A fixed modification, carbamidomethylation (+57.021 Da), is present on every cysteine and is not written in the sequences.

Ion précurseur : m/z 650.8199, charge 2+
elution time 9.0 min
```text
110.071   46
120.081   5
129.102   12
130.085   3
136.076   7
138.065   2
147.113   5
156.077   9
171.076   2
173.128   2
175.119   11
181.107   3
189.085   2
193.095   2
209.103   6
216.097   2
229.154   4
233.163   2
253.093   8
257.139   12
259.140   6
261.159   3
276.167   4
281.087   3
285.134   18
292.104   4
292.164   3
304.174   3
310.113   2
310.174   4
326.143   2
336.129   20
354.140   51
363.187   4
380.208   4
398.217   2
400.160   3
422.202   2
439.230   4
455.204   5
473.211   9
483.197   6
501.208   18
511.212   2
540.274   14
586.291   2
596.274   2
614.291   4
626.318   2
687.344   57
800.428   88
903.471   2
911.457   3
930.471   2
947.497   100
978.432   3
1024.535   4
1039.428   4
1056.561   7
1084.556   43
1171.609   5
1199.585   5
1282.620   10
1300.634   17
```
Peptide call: TDHFIFTYTR
Reliability: near certain
PTMs: none; Elemental formula: C61H85N15O17; Calculated mass: 1299.6248 Da; Precursor error: +0.4 ppm; Share of listed intensity explained: 81%; Cleavages seen: 9 of 9
Explained peaks:
```text
110.071   46 imm H
120.081   5 imm F
129.102   12 n/a
130.085   3 n/a
136.076   7 imm Y
138.065   2 n/a
147.113   5 n/a
156.077   9 n/a
171.076   2 n/a
173.128   2 n/a
175.119   11 y1
181.107   3 n/a
189.085   2 a2
193.095   2 n/a
209.103   6 n/a
216.097   2 n/a
229.154   4 n/a
233.163   2 int. FI-CO
253.093   8 int. DH
257.139   12 int. HF-CO
259.140   6 y2-NH3
261.159   3 int. FI
276.167   4 y2
281.087   3 n/a
285.134   18 int. HF
292.104   4 n/a
292.164   3 n/a
304.174   3 n/a
310.113   2 n/a
310.174   4 n/a
326.143   2 a3
336.129   20 b3-H2O
354.140   51 b3
363.187   4 n/a
380.208   4 n/a
398.217   2 int. HFI
400.160   3 int. DHF
422.202   2 y3-NH3
439.230   4 y3
455.204   5 n/a
473.211   9 a4
483.197   6 b4-H2O
501.208   18 b4
511.212   2 n/a
540.274   14 y4
586.291   2 n/a
596.274   2 n/a
614.291   4 b5
626.318   2 n/a
687.344   57 y5
800.428   88 y6
903.471   2 n/a
911.457   3 n/a
930.471   2 y7-NH3
947.497   100 y7
978.432   3 n/a
1024.535   4 n/a
1039.428   4 n/a
1056.561   7 n/a
1084.556   43 y8
1171.609   5 n/a
1199.585   5 y9
1282.620   10 n/a
1300.634   17 parent
```

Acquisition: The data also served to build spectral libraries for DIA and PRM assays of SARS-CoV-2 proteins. Digestion: trypsin. The experiment used Orbitrap Fusion Lumos as its mass spectrometer.